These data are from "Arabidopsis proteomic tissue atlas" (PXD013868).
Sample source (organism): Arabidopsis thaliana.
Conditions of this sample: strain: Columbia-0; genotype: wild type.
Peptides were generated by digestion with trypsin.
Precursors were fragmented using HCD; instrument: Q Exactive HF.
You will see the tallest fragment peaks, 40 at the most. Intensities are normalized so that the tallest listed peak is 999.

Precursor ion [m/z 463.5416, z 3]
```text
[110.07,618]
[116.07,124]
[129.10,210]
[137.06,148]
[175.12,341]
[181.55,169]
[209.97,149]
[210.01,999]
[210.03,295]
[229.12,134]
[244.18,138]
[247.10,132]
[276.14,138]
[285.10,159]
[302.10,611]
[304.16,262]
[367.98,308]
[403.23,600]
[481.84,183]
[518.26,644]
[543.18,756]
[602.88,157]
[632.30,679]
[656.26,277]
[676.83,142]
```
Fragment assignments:
* 175.12 = y1
* 304.16 = y2
* 403.23 = y3
* 518.26 = y4
* 632.30 = y5
* 285.10 = b2
* 543.18 = b4
* 656.26 = b5
* 110.07 = immonium H
Peptide call: HM(+15.99)EELTNDVER (99%)
Chemical formula: C55H89N17O23S | Calculated monoisotopic mass: 1387.6038 Da | Mass error: -0.6 ppm | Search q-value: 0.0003 | Residues the ladder does not order: H1-M2